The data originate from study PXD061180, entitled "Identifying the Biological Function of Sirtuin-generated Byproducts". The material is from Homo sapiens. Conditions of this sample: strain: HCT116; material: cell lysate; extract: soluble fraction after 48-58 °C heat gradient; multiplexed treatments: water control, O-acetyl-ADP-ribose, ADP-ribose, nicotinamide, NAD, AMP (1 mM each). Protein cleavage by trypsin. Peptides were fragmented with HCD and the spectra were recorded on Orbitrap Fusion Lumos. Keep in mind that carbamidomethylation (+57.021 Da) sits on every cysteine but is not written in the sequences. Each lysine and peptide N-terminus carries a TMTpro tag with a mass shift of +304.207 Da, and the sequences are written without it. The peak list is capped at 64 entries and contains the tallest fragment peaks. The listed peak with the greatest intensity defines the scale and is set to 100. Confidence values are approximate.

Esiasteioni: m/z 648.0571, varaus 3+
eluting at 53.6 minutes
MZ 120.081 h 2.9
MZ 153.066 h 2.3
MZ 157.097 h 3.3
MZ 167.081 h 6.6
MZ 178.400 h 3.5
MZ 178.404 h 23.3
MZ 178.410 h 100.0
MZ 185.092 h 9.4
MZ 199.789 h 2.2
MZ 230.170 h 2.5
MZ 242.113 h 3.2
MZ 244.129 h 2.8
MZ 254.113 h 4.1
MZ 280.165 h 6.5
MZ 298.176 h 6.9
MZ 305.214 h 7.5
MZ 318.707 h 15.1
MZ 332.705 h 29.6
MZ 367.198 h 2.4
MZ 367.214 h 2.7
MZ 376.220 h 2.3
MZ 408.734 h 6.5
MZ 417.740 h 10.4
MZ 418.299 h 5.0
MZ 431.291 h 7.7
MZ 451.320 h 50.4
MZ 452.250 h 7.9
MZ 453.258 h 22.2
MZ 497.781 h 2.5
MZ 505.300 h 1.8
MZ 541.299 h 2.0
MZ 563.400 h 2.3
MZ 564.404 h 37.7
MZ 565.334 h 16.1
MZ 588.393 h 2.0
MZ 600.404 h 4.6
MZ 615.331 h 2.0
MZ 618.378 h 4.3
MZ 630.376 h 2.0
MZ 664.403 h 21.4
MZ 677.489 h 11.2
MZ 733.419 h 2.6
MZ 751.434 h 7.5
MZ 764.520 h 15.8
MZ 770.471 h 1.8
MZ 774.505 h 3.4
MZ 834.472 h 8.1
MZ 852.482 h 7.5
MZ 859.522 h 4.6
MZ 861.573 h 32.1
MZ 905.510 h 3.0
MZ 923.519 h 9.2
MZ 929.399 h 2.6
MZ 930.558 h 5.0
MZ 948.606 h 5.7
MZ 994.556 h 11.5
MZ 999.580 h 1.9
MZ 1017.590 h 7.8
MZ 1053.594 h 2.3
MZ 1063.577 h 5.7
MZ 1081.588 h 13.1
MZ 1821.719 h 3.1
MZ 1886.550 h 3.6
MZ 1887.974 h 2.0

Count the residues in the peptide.
Length: 13 residues.

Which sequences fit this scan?
M(+15.99)LVSTAASPSLIK - 0.99

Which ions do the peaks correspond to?
y1 451.320
y2 564.404
y3 677.489
y4 764.520
y5 861.573
y5++ 431.291
y6 948.606
b1 452.250
b2 565.334
b3 664.403
b4 751.434
b5 852.482
b6 923.519
b7 994.556
b8 1081.588
b3-CH4SO 600.404
b4-H2O 733.419
b5-H2O 834.472
b6-CH4SO 859.522
b6-H2O 905.510
b7-CH4SO 930.558
b8-CH4SO 1017.590
b8-H2O 1063.577
a8 1053.594
int SP-CO 157.097
int SP-H2O 167.081
int SP 185.092
int TAA 244.129
int PSL-H2O 280.165
int PSL 298.176
intact tag 305.214

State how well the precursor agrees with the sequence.
Since the calculated m/z is 648.0561, the error works out to +1.5 ppm.